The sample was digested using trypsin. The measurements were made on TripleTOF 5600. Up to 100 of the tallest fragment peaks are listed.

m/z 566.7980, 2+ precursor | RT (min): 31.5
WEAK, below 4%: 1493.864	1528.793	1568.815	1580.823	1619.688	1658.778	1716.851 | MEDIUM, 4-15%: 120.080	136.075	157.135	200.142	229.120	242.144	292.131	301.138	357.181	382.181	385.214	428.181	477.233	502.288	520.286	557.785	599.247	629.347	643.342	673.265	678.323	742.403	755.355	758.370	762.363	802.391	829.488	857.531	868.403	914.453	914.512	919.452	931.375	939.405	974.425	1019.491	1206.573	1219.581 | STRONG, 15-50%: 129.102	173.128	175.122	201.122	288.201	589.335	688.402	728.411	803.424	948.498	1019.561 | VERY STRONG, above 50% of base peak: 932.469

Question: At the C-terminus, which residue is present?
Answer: Arginine [R].

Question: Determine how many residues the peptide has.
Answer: Residue count: 10.

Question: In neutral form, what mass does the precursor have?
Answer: By the relation M = (m/z − 1.00728) × 2, M is 1131.581 Da.

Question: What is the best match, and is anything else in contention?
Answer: TVEDVSVDIR (99%)

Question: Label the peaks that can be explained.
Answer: 173.128 a_2 | 175.122 y_1 | 201.122 b_2 | 229.120 internal VE | 288.201 y_2 | 385.214 y_3-H2O | 502.288 y_4 | 557.785 precursor-H2O++ | 589.335 y_5 | 688.402 y_6 | 803.424 y_7 | 914.453 y_8-H2O | 932.469 y_8

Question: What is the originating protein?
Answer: Desmoplakin b (A0A8C2GGA6), residues 1826 to 1835; number of other genes with the same peptide: 11.

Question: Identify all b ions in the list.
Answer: b2.